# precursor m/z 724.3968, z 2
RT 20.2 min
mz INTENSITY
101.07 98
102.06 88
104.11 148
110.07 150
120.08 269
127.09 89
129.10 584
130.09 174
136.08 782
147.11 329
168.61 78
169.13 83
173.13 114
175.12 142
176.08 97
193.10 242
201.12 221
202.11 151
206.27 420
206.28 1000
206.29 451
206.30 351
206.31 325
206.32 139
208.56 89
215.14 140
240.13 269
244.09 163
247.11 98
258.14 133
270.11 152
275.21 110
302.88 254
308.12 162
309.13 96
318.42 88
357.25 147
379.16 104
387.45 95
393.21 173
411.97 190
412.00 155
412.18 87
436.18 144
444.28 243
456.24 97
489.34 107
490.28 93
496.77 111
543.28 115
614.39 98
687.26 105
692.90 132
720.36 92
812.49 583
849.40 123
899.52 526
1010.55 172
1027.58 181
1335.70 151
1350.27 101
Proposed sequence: ISGYQSPTGLSPIK
Chance of being right: 90%
Monoisotopic mass: 1446.7718 Da
Error: +5.0 ppm
Matched intensity: 42%
Bond coverage: 9 of 13
Protein: Prostaglandin reductase-3 (Ptgr3, Q8BGC4)
Residues: 272-285
Species: Mus musculus
Neutral mass: 1446.779 Da
Termini: one end was not made by the enzyme
Fragment ions: 101.07 -> Imm-Q, 129.10 -> y1-H2O, 130.09 -> y1-NH3, 136.08 -> Imm-Y, 147.11 -> y1, 173.13 -> a2, 201.12 -> b2, 240.13 -> b3-H2O, 258.14 -> b3, 308.12 -> int(SGY), 357.25 -> y3, 379.16 -> int(YQS), 436.18 -> int(SGYQ), 444.28 -> y4, 456.24 -> int(PTGLS), 614.39 -> y6, 812.49 -> y8, 899.52 -> y9, 1010.55 -> y10-NH3, 1027.58 -> y10

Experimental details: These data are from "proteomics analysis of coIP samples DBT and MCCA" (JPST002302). Organism: Mus musculus. Digested with trypsin. MS/MS on Q Exactive, fragmentation by HCD.